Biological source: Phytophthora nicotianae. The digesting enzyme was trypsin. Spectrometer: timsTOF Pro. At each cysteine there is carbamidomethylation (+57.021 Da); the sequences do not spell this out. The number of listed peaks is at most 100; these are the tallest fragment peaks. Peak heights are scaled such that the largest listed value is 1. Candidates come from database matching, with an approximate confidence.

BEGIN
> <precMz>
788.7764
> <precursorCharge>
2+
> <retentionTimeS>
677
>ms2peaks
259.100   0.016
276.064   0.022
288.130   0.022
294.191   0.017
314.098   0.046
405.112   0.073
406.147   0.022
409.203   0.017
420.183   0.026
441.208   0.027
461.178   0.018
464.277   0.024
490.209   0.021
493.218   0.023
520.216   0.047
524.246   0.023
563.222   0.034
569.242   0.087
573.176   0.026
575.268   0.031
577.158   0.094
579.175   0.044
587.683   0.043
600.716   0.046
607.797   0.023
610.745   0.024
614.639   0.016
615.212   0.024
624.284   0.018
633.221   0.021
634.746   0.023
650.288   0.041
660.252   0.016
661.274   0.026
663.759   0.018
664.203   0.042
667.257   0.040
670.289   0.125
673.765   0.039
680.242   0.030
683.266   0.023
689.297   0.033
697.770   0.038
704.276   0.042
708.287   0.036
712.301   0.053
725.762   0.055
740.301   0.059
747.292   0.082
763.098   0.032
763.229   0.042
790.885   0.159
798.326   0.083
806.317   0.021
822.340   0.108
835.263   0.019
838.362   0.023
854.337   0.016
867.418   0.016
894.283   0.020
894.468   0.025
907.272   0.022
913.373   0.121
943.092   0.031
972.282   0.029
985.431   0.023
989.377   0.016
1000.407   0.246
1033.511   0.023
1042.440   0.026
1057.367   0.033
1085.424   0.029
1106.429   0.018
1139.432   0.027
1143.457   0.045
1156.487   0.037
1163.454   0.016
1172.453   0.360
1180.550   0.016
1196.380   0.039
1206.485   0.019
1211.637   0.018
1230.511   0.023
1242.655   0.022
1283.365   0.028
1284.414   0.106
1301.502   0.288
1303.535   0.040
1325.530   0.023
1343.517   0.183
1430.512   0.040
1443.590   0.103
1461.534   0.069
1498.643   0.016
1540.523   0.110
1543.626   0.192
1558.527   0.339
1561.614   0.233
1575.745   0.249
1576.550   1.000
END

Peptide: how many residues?
13 residues in total.

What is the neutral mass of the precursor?
It comes to 1575.538 Da, via (m/z − 1.00728) × 2.

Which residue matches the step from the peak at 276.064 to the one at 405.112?
gap=129.048; residue=glutamate (E); residue mass=129.043

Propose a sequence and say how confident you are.
1. N(deam)CEGDSDQTCDFK (prob. 99%)

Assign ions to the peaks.
276.064  b2
405.112  b3
409.203  y3
569.242  y4
577.158  b5
670.289  y5
907.272  b8
913.373  y7
1000.407  y8
1172.453  y10
1283.365  b11
1301.502  y11
1461.534  y12
1576.550  precursor

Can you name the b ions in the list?
b2, b3, b5, b8 and b11.

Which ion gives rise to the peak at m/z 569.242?
It is y4 at m/z 569.242: the last 4 residues (CDFK), charge 1+.

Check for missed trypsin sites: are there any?
It has none.